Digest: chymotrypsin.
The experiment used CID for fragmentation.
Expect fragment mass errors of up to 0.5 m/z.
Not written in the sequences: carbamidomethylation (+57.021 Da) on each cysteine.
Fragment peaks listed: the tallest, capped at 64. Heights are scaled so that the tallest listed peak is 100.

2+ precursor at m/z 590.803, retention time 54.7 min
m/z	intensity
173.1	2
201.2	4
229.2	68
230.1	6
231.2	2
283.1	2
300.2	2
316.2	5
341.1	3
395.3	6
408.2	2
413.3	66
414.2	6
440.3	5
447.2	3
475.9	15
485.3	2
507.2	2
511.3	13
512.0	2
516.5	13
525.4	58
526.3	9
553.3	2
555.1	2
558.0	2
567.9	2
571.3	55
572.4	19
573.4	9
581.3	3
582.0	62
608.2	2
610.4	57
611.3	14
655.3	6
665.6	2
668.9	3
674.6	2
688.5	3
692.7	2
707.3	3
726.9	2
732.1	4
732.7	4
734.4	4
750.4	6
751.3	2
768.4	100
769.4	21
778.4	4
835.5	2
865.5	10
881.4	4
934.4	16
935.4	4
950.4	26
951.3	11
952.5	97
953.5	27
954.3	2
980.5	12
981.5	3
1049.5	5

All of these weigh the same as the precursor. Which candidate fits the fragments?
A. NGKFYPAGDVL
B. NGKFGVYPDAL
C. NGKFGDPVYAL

A = NGKFYPAGDVL.

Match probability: 0.99
Identified fragments:
ion	m/z
y6	571.3
y7	734.4
y8	881.4
b3	300.2
b4	447.2
b5	610.4
b6	707.3
b7	778.4
b8	835.5
b9	950.4
b9(2+)	475.9
b10(2+)	525.4
y6-H2O	553.3
b3-NH3	283.1
a7	750.4
parent-H2O(2+)	582.0
y6 isotope	572.4
b5 isotope	611.3
b9 isotope	951.3